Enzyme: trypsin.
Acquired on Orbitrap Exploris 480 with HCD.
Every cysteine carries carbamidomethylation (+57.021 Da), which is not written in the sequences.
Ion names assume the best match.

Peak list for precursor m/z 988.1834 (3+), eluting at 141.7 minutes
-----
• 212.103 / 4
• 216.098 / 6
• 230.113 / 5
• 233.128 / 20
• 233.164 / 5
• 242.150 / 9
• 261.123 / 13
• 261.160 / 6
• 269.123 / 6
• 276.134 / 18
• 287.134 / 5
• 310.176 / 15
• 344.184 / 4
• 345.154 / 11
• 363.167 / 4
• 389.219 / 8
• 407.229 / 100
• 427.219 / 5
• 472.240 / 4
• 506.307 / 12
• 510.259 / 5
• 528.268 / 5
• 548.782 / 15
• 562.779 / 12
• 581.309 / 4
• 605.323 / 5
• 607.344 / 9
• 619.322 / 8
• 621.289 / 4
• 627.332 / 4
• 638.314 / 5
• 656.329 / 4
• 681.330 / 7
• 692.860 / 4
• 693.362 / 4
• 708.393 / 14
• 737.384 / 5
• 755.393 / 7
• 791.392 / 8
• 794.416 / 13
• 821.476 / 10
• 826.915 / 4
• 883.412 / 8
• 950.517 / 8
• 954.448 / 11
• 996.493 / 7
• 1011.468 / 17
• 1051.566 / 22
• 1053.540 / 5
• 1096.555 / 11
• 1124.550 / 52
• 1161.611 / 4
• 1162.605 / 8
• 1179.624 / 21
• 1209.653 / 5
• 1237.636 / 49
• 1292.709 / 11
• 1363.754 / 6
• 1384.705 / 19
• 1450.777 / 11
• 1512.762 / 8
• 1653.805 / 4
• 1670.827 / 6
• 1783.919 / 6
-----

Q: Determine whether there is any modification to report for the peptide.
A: None to report.

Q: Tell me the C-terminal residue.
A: K, lysine.

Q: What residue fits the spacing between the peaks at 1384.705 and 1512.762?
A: A difference of 128.057 is observed; it matches glutamine (Q), residue mass 128.059.

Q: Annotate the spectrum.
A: 310.18 = y2, 407.23 = y3, 607.34 = y5, 708.39 = y6, 821.48 = y7, 950.52 = y8, 1051.57 = y9, 1179.62 = y10, 1292.71 = y11, 1363.75 = y12, 1450.78 = y13, 242.15 = b3, 681.33 = b8, 794.42 = b9, 954.45 = b10, 1011.47 = b11, 1124.55 = b12, 562.78 = b12^2+, 1237.64 = b13, 619.32 = b13^2+, 1384.71 = b14, 692.86 = b14^2+, 1512.76 = b15, 1670.83 = b17, 1783.92 = b18, 389.22 = y3-H2O, 1161.61 = y10-H2O, 1162.61 = y10-NH3, 581.31 = y10-H2O^2+, 791.39 = b16-H2O^2+, 1653.81 = b17-NH3, 826.92 = b17-H2O^2+, 1096.56 = a12, 212.10 = QT-H2O internal, 216.10 = QS internal, 230.11 = QT internal, 233.13 = PY-CO internal, 233.16 = LF-CO internal, 261.12 = PY internal, 261.16 = LF internal, 269.12 = QSA-H2O internal, 276.13 = FQ internal, 287.13 = QSA internal, 344.18 = TEL internal, 345.15 = FQS-H2O internal, 363.17 = FQS internal, 472.24 = IQTE internal, 693.36 = b14^2+ 13C

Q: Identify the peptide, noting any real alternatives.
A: AGIGSASHLCGLLFQSAIQTELTTVPYK 99%

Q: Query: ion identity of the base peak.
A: Peak m/z 407.229 -> y3: the last 3 residues (PYK), charge 1+.

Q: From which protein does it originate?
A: Extra-cytoplasmic Solute Receptor (bug, Q1LS60), residues 160 to 187.

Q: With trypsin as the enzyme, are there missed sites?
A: Zero.